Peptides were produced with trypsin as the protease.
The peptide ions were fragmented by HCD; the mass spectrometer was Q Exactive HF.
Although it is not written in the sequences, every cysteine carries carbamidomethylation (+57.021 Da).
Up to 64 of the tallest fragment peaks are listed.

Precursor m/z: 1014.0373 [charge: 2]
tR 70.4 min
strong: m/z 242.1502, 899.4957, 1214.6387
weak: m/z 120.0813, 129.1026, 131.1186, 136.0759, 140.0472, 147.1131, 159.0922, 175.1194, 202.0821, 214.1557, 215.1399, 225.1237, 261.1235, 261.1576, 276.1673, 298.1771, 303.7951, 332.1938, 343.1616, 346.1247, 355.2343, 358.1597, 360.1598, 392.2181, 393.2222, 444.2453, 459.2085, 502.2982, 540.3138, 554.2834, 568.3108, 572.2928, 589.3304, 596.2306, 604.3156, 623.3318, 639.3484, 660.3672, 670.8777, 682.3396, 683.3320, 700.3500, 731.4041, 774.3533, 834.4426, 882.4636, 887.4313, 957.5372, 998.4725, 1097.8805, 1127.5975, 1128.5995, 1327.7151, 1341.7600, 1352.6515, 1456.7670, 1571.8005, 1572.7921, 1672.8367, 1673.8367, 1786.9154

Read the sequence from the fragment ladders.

The precursor at m/z 1014.0373, charge 2+, has a neutral mass of 2026.060 Da.

The y-ion series, read from the C-terminus, with a start of 19.018 (water plus a proton):
y1 147.1131: +128.0953 = K
y2 261.1576: +114.0445 = N
y3 332.1938: +71.0362 = A
y5 502.2982: +170.1044 = maybe A + V, or G + L/I; order not shown
y6 589.3304: +87.0322 = S
y7 660.3672: +71.0368 = A
y8 731.4041: +71.0369 = A
y10 899.4957: +168.0916 = maybe A + P; order not shown
y12 1127.5975: +228.1018 = maybe D + L/I, or E + V, or M + P, or N + N; order not shown
y13 1214.6387: +87.0412 = S
y14 1327.7151: +113.0764 = L/I
y15 1456.7670: +129.0519 = E
y16 1571.8005: +115.0335 = D
y17 1672.8367: +101.0362 = T
Last y ion to whole peptide (MH+): 354.23 = residues not identified by this step

b ladder (N-terminus first), start = proton (1.007):
b2 242.1502: +241.1429 = maybe L/I + Q; order not shown
b3 355.2343: +113.0841 = L/I
b? 700.3500: +345.1157 = residues not identified by this step

Combined: (241.1429 Da)LTDELS(228.1018 Da)(168.0916 Da)AAS(170.1044 Da)ANK. These steps give only the mass of each gap. Each L may be isoleucine.

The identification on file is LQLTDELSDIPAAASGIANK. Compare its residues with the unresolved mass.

241.1429: LQ, 241.143 by calculation
228.1018: DI, 228.111 by calculation
168.0916: PA, 168.090 by calculation
170.1044: GI, 170.106 by calculation
Total: 2026.058 Da calculated, 2026.060 Da from the precursor.

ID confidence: 0.99
Peak labels:
mz,ion
147.11,y1
261.16,y2
332.19,y3
502.30,y5
589.33,y6
660.37,y7
731.40,y8
899.50,y10
1127.60,y12
1214.64,y13
1327.72,y14
1456.77,y15
1571.80,y16
1672.84,y17
242.15,b2
355.23,b3
700.35,b6
129.10,y1-H2O
225.12,b2-NH3
554.28,b5-NH3
682.34,b6-H2O
683.33,b6-NH3
882.46,b8-H2O
998.47,b9-NH3
214.16,a2
215.14,int. LT
346.12,int. TDE
358.16,int. DEL
459.21,int. LTDE
1128.60,y12 isotope
1572.79,y16 isotope
1673.84,y17 isotope